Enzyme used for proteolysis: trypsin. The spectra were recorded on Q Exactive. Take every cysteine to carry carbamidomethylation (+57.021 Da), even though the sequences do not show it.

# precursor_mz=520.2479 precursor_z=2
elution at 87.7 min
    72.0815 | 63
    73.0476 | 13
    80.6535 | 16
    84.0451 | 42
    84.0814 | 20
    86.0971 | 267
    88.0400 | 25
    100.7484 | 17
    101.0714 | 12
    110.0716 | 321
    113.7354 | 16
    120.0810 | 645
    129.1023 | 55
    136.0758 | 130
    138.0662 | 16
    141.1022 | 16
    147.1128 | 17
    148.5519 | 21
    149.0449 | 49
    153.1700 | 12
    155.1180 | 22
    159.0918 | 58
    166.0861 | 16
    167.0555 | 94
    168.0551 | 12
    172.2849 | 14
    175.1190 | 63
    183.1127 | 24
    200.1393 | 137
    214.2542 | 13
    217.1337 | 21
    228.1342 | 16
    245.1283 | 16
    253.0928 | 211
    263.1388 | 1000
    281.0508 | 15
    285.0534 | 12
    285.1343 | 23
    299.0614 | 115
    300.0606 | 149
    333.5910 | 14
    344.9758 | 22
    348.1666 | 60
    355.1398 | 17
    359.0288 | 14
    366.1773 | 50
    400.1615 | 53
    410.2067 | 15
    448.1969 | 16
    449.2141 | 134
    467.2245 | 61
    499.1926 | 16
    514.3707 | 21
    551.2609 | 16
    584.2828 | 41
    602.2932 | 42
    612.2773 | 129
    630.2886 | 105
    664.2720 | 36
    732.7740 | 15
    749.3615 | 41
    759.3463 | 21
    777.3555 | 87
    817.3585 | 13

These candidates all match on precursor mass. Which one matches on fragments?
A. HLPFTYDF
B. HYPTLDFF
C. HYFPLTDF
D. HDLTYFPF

HDLTYFPF (D). How many b and y ions does each candidate match? 1 for A, 1 for B, 2 for C and 8 for D.

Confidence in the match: 0.99
Assigned peaks: {"immonium L/I": 86.0971, "immonium D": 88.0400, "immonium H": 110.0716, "immonium F": 120.0810, "immonium Y": 136.0758, "y1": 166.0861, "y2-18": 245.1283, "b2": 253.0928, "y2": 263.1388, "b3-18": 348.1666, "b3": 366.1773, "y3": 410.2067, "b4-18": 449.2141, "b4": 467.2245, "a5": 602.2932, "b5-18": 612.2773, "b5": 630.2886, "a6": 749.3615, "b6-18": 759.3463, "b6": 777.3555}